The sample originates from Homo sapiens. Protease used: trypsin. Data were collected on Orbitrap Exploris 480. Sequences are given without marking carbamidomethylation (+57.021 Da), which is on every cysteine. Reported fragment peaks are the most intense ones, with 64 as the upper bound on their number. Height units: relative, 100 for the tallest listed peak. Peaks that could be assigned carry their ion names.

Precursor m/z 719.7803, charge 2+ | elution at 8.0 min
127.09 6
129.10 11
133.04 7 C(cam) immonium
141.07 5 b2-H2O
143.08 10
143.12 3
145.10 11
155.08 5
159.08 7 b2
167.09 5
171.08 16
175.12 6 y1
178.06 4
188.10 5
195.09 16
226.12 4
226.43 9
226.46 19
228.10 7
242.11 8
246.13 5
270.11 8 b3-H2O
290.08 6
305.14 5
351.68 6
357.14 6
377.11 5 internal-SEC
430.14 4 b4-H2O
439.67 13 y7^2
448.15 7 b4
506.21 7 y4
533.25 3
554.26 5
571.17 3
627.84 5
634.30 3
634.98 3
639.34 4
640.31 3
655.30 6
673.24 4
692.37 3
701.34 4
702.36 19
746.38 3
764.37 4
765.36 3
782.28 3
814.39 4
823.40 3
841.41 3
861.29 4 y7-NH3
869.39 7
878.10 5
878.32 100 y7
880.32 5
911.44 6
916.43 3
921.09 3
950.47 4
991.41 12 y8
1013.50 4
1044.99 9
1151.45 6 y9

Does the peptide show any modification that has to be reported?
No modification to report.

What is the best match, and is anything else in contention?
  ASECLPCDCNGR (firm)